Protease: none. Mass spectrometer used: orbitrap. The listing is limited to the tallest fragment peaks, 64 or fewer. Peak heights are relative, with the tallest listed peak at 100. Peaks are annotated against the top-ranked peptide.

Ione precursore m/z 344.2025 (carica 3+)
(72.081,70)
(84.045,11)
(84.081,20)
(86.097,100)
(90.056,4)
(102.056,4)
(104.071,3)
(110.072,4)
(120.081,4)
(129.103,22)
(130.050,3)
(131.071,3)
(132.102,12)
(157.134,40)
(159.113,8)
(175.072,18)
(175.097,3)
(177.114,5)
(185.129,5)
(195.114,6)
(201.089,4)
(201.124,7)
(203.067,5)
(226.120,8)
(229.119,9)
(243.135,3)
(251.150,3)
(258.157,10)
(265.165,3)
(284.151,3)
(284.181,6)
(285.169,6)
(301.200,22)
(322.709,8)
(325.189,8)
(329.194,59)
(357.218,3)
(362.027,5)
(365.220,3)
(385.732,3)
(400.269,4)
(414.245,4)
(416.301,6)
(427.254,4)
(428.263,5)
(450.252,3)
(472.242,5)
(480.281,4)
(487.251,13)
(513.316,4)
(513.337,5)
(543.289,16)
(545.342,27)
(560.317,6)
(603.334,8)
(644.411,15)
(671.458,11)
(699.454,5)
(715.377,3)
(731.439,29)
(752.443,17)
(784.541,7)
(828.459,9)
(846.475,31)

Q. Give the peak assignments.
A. {"y1": 132.102, "y3": 416.301, "y4": 545.342, "y5": 644.411, "y5(2+)": 322.709, "y6": 731.439, "y7": 846.475, "y8(2+)": 480.281, "b2": 185.129, "b8(2+)": 450.252, "y6-H2O(2+)": 357.218, "y7-H2O": 828.459, "a2": 157.134, "internal-DS-CO": 175.072, "internal-LD-CO": 201.124, "internal-DS": 203.067, "internal-LD": 229.119, "internal-ERK": 414.245, "internal-VERK": 513.316, "imm V": 72.081, "imm E-H2O": 84.045, "imm K-NH3": 84.081, "imm L/I": 86.097, "imm E": 102.056}

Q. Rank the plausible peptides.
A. ALDSVERKL, 99%

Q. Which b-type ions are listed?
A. b2 and b8.

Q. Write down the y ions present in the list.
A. y1, y3, y4, y5, y6, y7 and y8.

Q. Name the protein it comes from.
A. Exosome complex component RRP46 (EXOSC5, Q9NQT4), residues 184 to 192.